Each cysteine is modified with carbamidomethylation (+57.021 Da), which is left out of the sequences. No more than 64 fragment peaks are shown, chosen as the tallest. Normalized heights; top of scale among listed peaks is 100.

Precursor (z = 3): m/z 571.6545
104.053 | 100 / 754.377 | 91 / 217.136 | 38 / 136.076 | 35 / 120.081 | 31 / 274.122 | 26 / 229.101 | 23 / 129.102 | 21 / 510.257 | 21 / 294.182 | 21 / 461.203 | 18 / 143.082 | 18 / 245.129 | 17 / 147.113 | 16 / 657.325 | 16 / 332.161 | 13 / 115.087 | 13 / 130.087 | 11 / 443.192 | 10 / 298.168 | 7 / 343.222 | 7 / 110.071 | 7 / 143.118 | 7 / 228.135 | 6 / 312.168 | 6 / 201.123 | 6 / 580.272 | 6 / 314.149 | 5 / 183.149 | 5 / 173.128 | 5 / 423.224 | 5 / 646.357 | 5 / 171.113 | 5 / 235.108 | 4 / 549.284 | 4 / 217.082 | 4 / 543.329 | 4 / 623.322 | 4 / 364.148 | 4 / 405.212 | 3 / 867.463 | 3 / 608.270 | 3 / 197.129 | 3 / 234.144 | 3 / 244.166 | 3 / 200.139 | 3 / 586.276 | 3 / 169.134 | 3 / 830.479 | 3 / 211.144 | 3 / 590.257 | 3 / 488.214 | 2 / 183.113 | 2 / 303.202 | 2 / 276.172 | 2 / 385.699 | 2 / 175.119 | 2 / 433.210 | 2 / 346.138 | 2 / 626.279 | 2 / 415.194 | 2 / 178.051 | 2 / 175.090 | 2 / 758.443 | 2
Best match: RLDTHFLALTELGAR (90%)
PTMs: none
Molecular formula: C76H125N23O22
Backbone bonds with an ion: 5 of 14
Explained peaks:
120.081  imm F
110.071  imm H
312.168  b_5^2
646.357  y_6
623.322  b_5
830.479  y_8
385.699  b_6^2
175.119  y_1
Probable second peptide in the scan: AAMIPFSEFK (2+, m/z 570.79): b_2 143.082, y_1 147.113, b_3 274.122, y_2 294.182, y_3 423.224, y_4 510.257, y_5 657.325, y_6 754.377, y_7 867.463

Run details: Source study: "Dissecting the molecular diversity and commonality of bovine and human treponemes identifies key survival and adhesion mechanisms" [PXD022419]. Experimental condition: organism: Treponema pedis; material: cell pellet. Digestion enzyme: trypsin. Source instrument: Q Exactive.